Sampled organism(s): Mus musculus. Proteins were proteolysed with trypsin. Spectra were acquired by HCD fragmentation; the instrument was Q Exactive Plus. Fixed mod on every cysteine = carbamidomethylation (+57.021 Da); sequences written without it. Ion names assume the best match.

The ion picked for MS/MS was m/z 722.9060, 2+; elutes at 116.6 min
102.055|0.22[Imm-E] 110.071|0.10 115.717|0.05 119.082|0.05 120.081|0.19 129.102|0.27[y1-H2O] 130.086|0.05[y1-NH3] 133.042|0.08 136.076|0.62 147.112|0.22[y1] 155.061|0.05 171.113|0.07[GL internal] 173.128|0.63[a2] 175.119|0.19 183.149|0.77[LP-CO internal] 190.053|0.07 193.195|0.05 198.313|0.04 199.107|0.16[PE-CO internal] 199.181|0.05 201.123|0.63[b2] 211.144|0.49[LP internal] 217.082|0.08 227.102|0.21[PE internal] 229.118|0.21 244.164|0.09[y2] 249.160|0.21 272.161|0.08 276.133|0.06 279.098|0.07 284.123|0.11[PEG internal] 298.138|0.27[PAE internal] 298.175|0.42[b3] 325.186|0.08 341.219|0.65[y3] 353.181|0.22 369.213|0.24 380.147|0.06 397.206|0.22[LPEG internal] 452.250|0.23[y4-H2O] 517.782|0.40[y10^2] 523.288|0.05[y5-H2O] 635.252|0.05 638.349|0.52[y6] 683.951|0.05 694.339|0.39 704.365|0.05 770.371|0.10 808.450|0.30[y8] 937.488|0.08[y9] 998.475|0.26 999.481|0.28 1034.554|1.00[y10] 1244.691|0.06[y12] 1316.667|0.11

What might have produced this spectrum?
SLPLPEGLPAEPPK, probability 99%

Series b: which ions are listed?
b2 and b3.

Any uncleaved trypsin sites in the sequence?
No missed cleavages.

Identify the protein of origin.
Proline-rich transmembrane protein 3 (Prrt3, Q6PE13), residues 269 to 282.